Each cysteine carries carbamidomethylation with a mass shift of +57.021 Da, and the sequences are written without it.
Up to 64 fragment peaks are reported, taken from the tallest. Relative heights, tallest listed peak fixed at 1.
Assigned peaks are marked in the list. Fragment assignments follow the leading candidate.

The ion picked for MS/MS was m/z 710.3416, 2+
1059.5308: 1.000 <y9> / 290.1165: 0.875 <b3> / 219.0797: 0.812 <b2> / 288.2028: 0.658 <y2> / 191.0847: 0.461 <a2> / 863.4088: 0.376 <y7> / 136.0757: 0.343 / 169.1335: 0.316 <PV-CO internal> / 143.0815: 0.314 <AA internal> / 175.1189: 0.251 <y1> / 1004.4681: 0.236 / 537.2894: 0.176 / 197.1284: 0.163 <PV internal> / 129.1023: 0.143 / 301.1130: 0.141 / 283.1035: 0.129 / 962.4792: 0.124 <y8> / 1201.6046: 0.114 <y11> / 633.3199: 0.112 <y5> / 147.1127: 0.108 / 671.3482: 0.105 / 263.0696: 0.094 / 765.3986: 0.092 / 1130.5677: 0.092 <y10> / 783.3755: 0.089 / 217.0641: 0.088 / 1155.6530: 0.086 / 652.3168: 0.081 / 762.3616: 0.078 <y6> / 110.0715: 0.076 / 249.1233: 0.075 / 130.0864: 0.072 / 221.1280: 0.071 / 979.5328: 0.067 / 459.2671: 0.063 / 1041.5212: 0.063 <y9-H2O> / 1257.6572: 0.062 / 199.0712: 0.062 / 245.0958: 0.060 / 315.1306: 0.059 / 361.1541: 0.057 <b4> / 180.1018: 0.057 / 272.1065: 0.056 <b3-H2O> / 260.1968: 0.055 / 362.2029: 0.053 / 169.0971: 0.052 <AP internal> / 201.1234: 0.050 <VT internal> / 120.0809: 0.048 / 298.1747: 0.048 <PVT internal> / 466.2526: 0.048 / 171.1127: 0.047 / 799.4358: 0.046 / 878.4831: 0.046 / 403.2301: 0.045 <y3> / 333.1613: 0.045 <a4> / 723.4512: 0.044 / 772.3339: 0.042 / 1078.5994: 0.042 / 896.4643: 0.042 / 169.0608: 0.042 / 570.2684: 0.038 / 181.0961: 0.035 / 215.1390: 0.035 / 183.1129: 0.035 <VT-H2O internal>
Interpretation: SMAAPVTETEDLR
Estimated confidence: 0.99
Mods: none
Formula: C58H98N16O23S
Monoisotopic mass: 1418.6711 Da
Error: -1.8 ppm
Explained intensity: 65%
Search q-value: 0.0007
Peptide ends: one end was not made by the enzyme

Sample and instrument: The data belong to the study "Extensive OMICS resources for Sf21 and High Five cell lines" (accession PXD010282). The study covers Spodoptera frugiperda and Trichoplusia ni. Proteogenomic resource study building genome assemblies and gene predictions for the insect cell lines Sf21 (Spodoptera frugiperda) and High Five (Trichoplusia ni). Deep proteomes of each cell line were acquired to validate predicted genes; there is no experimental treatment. The sample: strain: Sf21; material: cells; extract: tryptic peptides, high pH reversed-phase prefractionated; method: MaxQuant Andromeda peak list, HCD FTMS. Digestion was done with trypsin. Charge deconvolution was applied to those fragments whose charge was readable.